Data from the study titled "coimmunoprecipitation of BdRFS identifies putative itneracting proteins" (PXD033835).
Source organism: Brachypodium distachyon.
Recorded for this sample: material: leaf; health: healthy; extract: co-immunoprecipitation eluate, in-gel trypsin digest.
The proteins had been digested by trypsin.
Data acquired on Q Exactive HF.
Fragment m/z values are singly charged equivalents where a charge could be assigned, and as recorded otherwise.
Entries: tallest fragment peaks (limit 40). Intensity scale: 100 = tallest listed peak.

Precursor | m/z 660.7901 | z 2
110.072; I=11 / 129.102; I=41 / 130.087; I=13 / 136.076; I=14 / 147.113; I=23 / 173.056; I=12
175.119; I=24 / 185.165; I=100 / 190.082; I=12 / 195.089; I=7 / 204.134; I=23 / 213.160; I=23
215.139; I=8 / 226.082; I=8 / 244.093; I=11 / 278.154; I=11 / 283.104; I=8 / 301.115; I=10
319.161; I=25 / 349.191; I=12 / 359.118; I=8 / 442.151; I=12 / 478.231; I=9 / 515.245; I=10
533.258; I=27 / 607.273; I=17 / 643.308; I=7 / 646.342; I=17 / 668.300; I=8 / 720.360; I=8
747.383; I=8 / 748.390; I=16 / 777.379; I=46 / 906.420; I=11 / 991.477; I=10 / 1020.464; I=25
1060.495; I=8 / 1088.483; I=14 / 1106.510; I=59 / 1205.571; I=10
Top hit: DGQNEGLEEAMK
Probability: 99%
Modifications: none
Elemental formula: C52H85N15O23S
Theoretical neutral mass: 1319.5663 Da
Precursor mass error: -0.5 ppm
Observed mass: 1319.566 Da
Stretches of unproven order: D1-G2
Annotation: 147.113 is y1, 278.154 is y2, 349.191 is y3, 478.231 is y4, 607.273 is y5, 720.360 is y6, 777.379 is y7, 906.420 is y8, 1020.464 is y9, 173.056 is b2, 301.115 is b3, 129.102 is y1-H2O, 130.087 is y1-NH3, 283.104 is b3-H2O